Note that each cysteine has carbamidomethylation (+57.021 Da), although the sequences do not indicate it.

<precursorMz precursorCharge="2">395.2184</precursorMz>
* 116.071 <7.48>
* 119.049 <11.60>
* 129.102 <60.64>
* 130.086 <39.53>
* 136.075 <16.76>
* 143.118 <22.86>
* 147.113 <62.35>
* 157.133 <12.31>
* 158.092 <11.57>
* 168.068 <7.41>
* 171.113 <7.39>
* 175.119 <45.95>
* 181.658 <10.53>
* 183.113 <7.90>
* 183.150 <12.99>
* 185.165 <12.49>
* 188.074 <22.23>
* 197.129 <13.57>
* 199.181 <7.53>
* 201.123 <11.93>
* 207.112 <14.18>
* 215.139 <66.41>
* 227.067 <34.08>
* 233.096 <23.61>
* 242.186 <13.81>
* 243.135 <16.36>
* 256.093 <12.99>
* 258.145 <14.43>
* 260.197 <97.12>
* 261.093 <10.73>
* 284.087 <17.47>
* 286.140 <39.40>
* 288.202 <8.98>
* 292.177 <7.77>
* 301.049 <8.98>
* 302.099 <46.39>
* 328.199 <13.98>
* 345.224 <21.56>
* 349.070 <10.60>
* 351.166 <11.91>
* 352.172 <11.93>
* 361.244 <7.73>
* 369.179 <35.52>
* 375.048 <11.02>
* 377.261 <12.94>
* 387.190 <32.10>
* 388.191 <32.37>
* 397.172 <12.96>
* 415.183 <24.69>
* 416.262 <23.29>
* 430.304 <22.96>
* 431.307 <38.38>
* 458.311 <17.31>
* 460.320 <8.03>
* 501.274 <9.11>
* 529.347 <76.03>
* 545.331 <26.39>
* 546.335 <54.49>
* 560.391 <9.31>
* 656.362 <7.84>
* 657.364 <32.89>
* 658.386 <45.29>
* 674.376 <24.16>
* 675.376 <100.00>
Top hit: MEAIGIR (0.99)
Formula: C33H60N10O10S
Error: +1.0 ppm
Intensity explained: 17%
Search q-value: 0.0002
From protein: Antitoxin (J8J21_19650, A0ABD4Q3T5)
Protein positions: 1-7
Labelled peaks:
* 116.071 <7.48> "?"
* 119.049 <11.60> "?"
* 129.102 <60.64> "?"
* 130.086 <39.53> "?"
* 136.075 <16.76> "?"
* 143.118 <22.86> "?"
* 147.113 <62.35> "?"
* 157.133 <12.31> "?"
* 158.092 <11.57> "y1-NH3"
* 168.068 <7.41> "?"
* 171.113 <7.39> "?"
* 175.119 <45.95> "y1"
* 181.658 <10.53> "?"
* 183.113 <7.90> "?"
* 183.150 <12.99> "?"
* 185.165 <12.49> "?"
* 188.074 <22.23> "?"
* 197.129 <13.57> "?"
* 199.181 <7.53> "?"
* 201.123 <11.93> "?"
* 207.112 <14.18> "?"
* 215.139 <66.41> "?"
* 227.067 <34.08> "?"
* 233.096 <23.61> "a2"
* 242.186 <13.81> "?"
* 243.135 <16.36> "?"
* 256.093 <12.99> "?"
* 258.145 <14.43> "?"
* 260.197 <97.12> "?"
* 261.093 <10.73> "b2"
* 284.087 <17.47> "?"
* 286.140 <39.40> "?"
* 288.202 <8.98> "y2"
* 292.177 <7.77> "?"
* 301.049 <8.98> "?"
* 302.099 <46.39> "?"
* 328.199 <13.98> "y3-NH3"
* 345.224 <21.56> "y3"
* 349.070 <10.60> "?"
* 351.166 <11.91> "?"
* 352.172 <11.93> "?"
* 361.244 <7.73> "?"
* 369.179 <35.52> "?"
* 375.048 <11.02> "?"
* 377.261 <12.94> "?"
* 387.190 <32.10> "?"
* 388.191 <32.37> "?"
* 397.172 <12.96> "?"
* 415.183 <24.69> "?"
* 416.262 <23.29> "?"
* 430.304 <22.96> "?"
* 431.307 <38.38> "?"
* 458.311 <17.31> "y4"
* 460.320 <8.03> "?"
* 501.274 <9.11> "?"
* 529.347 <76.03> "y5"
* 545.331 <26.39> "?"
* 546.335 <54.49> "?"
* 560.391 <9.31> "?"
* 656.362 <7.84> "?"
* 657.364 <32.89> "?"
* 658.386 <45.29> "y6"
* 674.376 <24.16> "?"
* 675.376 <100.00> "?"
Looks chimeric with: IEDGLLK, 2+, precursor 394.23. Ions: 147.113 is y1, 243.135 is b2, 260.197 is y2, 415.183 is b4, 430.304 is y4, 545.331 is y5, 674.376 is y6

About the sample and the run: The sample material stems from Mycobacterium tuberculosis H37Rv. Digest: trypsin. Mass spectrometer: Orbitrap Eclipse.